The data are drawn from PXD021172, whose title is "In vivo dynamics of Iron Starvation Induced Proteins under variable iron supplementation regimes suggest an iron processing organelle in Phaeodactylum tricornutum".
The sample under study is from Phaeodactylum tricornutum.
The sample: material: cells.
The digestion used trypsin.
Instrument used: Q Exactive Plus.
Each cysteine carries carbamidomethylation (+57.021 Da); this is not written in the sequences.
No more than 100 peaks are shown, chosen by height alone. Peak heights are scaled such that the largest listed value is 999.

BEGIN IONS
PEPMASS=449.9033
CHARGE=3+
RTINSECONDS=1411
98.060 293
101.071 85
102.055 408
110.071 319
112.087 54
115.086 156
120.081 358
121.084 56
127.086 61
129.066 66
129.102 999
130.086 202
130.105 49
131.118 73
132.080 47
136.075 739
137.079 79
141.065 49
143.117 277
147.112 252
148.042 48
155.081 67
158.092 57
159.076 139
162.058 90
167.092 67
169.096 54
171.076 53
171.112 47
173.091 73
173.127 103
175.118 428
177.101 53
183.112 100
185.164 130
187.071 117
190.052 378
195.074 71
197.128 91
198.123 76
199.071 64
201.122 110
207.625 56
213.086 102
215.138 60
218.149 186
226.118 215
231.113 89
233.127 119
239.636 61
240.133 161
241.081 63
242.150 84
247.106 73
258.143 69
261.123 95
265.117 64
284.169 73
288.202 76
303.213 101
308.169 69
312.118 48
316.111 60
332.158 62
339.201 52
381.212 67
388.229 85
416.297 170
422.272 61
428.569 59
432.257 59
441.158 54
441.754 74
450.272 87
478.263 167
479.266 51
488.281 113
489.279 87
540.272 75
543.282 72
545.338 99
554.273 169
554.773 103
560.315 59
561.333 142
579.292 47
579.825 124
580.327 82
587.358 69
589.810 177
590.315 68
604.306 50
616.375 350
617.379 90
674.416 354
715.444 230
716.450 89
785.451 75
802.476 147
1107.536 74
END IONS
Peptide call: [Acetyl]-M[Oxidation]DAEKVAELRK
Reliability: 99%
Modified residues: acetylation on the N-terminus and oxidation on M1
Chemical formula: C56H98N16O20S
Error: +1.2 ppm
Share of listed intensity explained: 31%
Cleavages seen: 8 of 10
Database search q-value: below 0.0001
From protein: 40S ribosomal protein S15 (PTTT1_LOCUS54306, A0A8J9TPD4)
Location: 1-11
Neutral mass: 1346.688 Da
Stretches of unproven order: D2-E4
Assignments:
ion	m/z
imm. E	102.055
imm. R-NH3	112.087
y1-H2O	129.102
y1-NH3	130.086
y1-H2O 13C	130.105
y1	147.112
a1	162.058
b1	190.052
b2-CH4SO	241.081
y2	303.213
b3-CH4SO	312.118
y3	416.297
y7++	422.272
precursor-CH4SO+++	428.569
b4-CH4SO	441.158
y4	545.338
y10++	579.825
y10++ 13C	580.327
y5	616.375
y5 13C	617.379
y6	715.444
y6 13C	716.450